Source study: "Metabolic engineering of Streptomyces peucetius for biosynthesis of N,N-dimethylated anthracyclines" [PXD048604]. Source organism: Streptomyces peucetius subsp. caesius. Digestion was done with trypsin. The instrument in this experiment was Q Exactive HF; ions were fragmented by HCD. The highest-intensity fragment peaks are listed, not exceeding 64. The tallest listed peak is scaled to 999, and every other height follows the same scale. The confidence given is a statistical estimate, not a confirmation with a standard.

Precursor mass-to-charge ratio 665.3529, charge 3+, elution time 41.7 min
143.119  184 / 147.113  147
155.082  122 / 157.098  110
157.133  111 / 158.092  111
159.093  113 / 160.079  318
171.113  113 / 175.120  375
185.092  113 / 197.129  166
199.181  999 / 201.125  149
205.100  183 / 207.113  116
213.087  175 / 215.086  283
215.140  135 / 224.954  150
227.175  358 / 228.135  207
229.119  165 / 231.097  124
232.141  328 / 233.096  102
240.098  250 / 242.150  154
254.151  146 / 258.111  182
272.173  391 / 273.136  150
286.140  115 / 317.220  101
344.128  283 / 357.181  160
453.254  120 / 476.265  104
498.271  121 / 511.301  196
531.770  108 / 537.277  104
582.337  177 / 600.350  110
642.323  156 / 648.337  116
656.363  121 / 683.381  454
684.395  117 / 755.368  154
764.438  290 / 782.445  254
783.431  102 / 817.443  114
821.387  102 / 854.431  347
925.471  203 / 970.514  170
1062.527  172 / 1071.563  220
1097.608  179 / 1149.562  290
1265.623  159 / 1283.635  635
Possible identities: {"LLAGVEQPDTGMVTAGHGLK": "near certain, 99%"}
Modifications: none
Chemical formula: C86H144N24O28S
Monoisotopic mass: 1993.0303 Da
Mass error: +3.3 ppm
Matched intensity: 37%
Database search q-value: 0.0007
Measured neutral mass: 1993.037 Da
Peak assignments: 147.113 = y1 | 199.181 = a2 | 227.175 = b2 | 228.135 = int. AGV | 242.150 = int. LAG | 286.140 = int. GVE | 317.220 = y3 | 511.301 = y5 | 582.337 = y6 | 642.323 = y13^2 | 683.381 = y7 | 764.438 = y8-H2O | 782.445 = y8 | 970.514 = y10 | 1071.563 = y11 | 1265.623 = y13-H2O | 1283.635 = y13